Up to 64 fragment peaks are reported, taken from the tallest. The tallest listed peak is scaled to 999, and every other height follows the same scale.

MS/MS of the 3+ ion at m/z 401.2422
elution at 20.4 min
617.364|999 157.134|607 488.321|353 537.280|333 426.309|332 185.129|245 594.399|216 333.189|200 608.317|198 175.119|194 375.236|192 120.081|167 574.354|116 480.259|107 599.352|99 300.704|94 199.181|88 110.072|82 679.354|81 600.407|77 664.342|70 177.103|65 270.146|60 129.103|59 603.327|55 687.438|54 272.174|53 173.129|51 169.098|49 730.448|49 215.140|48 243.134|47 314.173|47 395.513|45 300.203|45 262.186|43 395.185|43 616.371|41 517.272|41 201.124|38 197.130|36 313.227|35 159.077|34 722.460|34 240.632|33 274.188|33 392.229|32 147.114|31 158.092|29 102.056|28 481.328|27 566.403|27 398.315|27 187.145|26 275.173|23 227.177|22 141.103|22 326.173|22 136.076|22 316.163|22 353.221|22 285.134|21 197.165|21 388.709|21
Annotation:
175.119  y1
333.189  y3
480.259  y4
240.632  y4++
537.280  y5
608.317  y6
679.354  y7
388.709  y8++
313.227  b3
426.309  b4
262.186  b5++
594.399  b6
722.460  b8
158.092  y1-NH3
316.163  y3-NH3
353.221  b8-NH3++
398.315  a4
566.403  a6
120.081  imm F
Best hit: KAIIPAAGFGTR
Match confidence: very strong
Alternative assignments: n/a
PTMs: none; Calculated monoisotopic mass: 1200.6979 Da; Precursor mass error: +5.7 ppm; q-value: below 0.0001; Protein match: UTP--glucose-1-phosphate uridylyltransferase (MMP1091, Q6LYA0)
Probable second peptide in the scan: ALEITVR, charge 2, m/z 401.25; its peaks: b2 185.129, y2 274.188, b3 314.173, y3 375.236, y4 488.321, y5 617.364, y6 730.448

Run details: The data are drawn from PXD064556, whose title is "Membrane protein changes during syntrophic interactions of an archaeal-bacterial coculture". The study covers Nitratidesulfovibrio vulgaris str. Hildenborough and Methanococcus maripaludis S2. Conditions of this sample: material: whole cells; medium: CCMA medium, anaerobic, 37 °C; time: stationary phase. The digest was prepared with trypsin. Fragmentation by HCD; spectra measured on Orbitrap Exploris 480.